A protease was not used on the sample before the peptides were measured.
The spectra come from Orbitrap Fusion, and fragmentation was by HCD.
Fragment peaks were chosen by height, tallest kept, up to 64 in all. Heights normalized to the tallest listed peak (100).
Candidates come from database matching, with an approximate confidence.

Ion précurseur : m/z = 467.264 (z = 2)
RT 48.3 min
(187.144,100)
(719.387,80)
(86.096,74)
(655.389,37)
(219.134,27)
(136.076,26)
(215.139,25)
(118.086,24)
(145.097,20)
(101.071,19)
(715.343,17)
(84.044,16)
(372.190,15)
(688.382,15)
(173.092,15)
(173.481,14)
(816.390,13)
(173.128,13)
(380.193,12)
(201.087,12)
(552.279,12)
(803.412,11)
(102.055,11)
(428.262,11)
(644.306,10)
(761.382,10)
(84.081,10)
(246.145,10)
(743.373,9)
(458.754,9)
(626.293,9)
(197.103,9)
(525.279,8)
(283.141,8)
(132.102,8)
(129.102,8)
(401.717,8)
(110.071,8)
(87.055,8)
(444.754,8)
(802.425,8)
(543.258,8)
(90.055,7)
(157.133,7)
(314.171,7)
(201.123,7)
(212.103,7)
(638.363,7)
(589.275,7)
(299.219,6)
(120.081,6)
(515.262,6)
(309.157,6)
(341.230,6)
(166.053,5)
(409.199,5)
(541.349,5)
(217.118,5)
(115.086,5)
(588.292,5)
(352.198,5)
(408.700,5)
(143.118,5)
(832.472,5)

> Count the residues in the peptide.
Its length is 8 residues.

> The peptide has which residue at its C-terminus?
Leucine or isoleucine [L/I].

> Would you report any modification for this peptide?
Reportable modification: yes; oxidation on M6.

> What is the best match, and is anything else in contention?
TLGRIM(ox)NL - 99%

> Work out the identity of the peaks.
187.14  a2
719.39  y6
86.10  imm. L/I
655.39  y6-CH4SO
215.14  b2
688.38  b6
428.26  b4
246.15  y2
458.75  precursor-NH3 2+
132.10  y1
401.72  b7 2+
87.06  imm. N
802.43  b7
541.35  b5
832.47  y7